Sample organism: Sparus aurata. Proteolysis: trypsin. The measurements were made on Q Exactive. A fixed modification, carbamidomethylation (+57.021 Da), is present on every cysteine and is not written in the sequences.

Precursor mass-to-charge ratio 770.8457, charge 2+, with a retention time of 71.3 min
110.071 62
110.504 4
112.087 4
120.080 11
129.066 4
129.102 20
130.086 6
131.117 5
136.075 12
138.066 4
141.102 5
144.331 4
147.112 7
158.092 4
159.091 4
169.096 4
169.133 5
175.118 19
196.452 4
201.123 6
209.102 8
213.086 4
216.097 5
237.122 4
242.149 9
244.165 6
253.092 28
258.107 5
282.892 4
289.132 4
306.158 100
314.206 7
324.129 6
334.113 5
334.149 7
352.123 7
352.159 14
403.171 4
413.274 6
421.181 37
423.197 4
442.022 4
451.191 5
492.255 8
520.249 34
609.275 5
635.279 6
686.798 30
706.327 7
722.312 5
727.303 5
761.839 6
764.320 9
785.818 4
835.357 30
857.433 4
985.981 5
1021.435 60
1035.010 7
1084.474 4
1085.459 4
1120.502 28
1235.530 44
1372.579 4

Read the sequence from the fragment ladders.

In neutral form, the 2+ precursor at m/z 770.8457 has a mass of 1539.677 Da.

y series, reading in from the C-terminus, initial value water plus a proton (19.018):
y1 175.118: +156.100 = R
y 635.279: +460.161 = a gap (residues unknown)
y 764.320: +129.041 = E
y 835.357: +71.037 = A
y 1372.579: +537.222 = a gap (residues unknown)
From the last y ion up to MH+: 168.11 = a mass that would fit A + P

b ions: N-terminus first, starting mass one proton (1.007):
b2 169.096: +168.089 = a mass that would fit A + P
b3 306.158: +137.062 = H
b4 421.181: +115.023 = D
b5 520.249: +99.068 = V
b6 706.327: +186.078 = W
b 1021.435: +315.108 = a mass that would fit E + W
b 1120.502: +99.067 = V
b 1235.530: +115.028 = D
How far from the last b ion to MH+ minus water? 287.14 = a mass that would fit M + R, or T + W

Joining the ladders at b 1021.435 and y 635.279: 115.02 = D
Joining the ladders at b 1235.530 and y 175.118: 131.04 = M

That gives [168.089]HDVWAEDVDMR; these steps do not settle the rest.

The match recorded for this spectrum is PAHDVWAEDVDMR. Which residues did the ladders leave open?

168.089: PA, 168.090 by calculation
The peptide's calculated mass is 1539.678 Da.

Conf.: 0.99
Peak annotations: 110.071 Imm-H, 112.087 Imm-R-NH3, 141.102 a(2), 158.092 y(1)-NH3, 159.091 Imm-W, 169.096 b(2), 175.118 y(1), 209.102 int AH, 253.092 int HD, 289.132 y(2)-NH3, 306.158 b(3), 324.129 int AHD, 352.159 int HDV, 403.171 b(4)-H2O, 421.181 b(4), 423.197 int AHDV, 492.255 a(5), 520.249 b(5), 635.279 y(5), 686.798 y(11)++, 706.327 b(6), 722.312 y(12)++, 761.839 prec-H2O++, 764.320 y(6), 835.357 y(7), 1021.435 b(9), 1120.502 b(10), 1235.530 b(11), 1372.579 y(11)